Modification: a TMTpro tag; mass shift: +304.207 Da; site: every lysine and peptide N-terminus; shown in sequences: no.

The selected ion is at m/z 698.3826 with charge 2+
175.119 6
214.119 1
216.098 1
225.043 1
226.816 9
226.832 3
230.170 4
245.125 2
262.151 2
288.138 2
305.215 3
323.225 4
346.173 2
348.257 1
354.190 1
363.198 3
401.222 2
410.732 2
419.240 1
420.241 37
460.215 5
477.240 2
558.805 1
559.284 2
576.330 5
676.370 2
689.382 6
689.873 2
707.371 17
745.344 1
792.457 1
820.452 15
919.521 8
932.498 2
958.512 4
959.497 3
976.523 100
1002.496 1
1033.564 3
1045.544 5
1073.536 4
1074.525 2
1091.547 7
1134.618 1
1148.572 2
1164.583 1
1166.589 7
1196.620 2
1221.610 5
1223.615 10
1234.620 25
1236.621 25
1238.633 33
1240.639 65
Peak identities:
175.119 y1
214.119 int(VN)
216.098 int(NT)
245.125 y2-NH3
262.151 y2
288.138 int(GVM)
305.215 intact tag
346.173 y3-NH3
363.198 y3
401.222 int(GVMI)
420.241 b1
460.215 y4-NH3
477.240 y4
559.284 y5-NH3
576.330 b3
689.873 parent-NH3 2+
707.371 b4
792.457 a5
820.452 b5
919.521 b6
958.512 y9-H2O
959.497 y9-NH3
976.523 y9
1033.564 b7
1134.618 b8
Candidates, best first:
#1 N[+0.9840]GVMIVNTSR (firm, 99%)
Calculated mass: 1394.7512 Da; Mass error: -0.4 ppm; Explained intensity: 50%; Observed mass: 1394.751 Da; Order not fixed by the main ion series: G2-V3

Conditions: Digested with trypsin. Data acquired on Orbitrap Fusion Lumos.